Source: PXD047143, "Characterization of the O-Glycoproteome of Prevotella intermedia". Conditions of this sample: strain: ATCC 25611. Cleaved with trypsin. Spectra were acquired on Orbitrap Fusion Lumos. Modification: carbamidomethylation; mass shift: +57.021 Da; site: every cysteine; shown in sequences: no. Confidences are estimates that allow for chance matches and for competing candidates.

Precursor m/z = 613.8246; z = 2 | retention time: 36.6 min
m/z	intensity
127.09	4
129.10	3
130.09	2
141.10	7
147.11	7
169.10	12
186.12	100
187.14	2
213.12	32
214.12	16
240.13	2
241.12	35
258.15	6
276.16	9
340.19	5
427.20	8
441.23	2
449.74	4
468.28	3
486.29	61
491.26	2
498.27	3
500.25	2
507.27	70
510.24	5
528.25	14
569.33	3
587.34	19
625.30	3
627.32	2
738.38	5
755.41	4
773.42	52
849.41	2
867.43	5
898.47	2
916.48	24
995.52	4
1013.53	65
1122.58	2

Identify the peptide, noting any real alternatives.
#1 NVPE[+14.0157]WTPIEK, probability 0.90

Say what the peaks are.
- 129.10: y1-H2O
- 130.09: y1-NH3
- 147.11: y1
- 186.12: a2
- 213.12: internal PE[+14.0157]-CO
- 214.12: b2
- 241.12: internal PE[+14.0157]
- 258.15: y2-H2O
- 276.16: y2
- 340.19: internal VPE[+14.0157]
- 427.20: internal PE[+14.0157]W
- 441.23: internal TPIE
- 449.74: y7-H2O++
- 468.28: y4-H2O
- 486.29: y4
- 498.27: y8-H2O++
- 507.27: y8++
- 528.25: internal PE[+14.0157]WT
- 569.33: y5-H2O
- 587.34: y5
- 625.30: internal PE[+14.0157]WTP
- 738.38: internal PE[+14.0157]WTPI
- 755.41: y6-H2O
- 773.42: y6
- 898.47: y7-H2O
- 916.48: y7
- 995.52: y8-H2O
- 1013.53: y8

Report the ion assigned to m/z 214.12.
m/z 214.12 is b2: the first 2 residues (NV), charge 1+.

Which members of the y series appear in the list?
y1, y2, y4, y5, y6, y7 and y8.

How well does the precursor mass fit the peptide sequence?
The m/z calculates to 613.8244, so the error is +0.3 ppm.